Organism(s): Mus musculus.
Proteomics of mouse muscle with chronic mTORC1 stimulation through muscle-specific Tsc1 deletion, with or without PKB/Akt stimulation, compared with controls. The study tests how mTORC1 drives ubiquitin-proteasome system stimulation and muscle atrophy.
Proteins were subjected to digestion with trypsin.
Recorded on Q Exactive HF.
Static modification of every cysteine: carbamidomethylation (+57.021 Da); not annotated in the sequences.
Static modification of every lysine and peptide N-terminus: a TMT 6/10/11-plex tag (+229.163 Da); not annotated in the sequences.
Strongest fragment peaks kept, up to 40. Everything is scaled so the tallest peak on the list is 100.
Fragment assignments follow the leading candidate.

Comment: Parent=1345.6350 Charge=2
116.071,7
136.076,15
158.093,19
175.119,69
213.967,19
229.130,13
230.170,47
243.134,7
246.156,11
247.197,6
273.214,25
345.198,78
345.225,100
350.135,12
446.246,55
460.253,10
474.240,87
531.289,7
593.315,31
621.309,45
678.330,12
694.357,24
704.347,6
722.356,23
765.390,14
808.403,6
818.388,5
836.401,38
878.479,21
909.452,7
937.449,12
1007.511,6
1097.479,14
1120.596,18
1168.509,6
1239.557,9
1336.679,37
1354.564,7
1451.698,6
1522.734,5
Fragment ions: {"136.076": "imm. Y", "158.093": "y1-NH3", "175.119": "y1", "229.130": "y2-NH3", "230.170": "whole tag", "243.134": "EI internal", "246.156": "y2", "345.198": "b1", "345.225": "y3", "350.135": "YAD internal", "446.246": "a2", "460.253": "y4", "474.240": "b2", "531.289": "y5", "593.315": "a3", "621.309": "b3", "694.357": "y6", "704.347": "b4-H2O", "722.356": "b4", "765.390": "y7", "808.403": "a5", "818.388": "b5-H2O", "836.401": "b5", "878.479": "y8", "909.452": "a6", "937.449": "b6", "1007.511": "y9", "1097.479": "b7", "1120.596": "y10", "1168.509": "b8", "1239.557": "b9", "1336.679": "y12", "1354.564": "b10", "1451.698": "y13", "1522.734": "y14"}
Candidate: DEFTNTCAADSEIELAYADVAR
Match confidence: very high, 99%
PTMs: only the fixed ones
Precursor error: +6.5 ppm
Share of listed intensity explained: 93%
Backbone bonds with an ion: 20 of 21
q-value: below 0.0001
Source protein: Chloride intracellular channel protein 5 (Clic5, Q8BXK9)
Location: 225-246
Organism: Mus musculus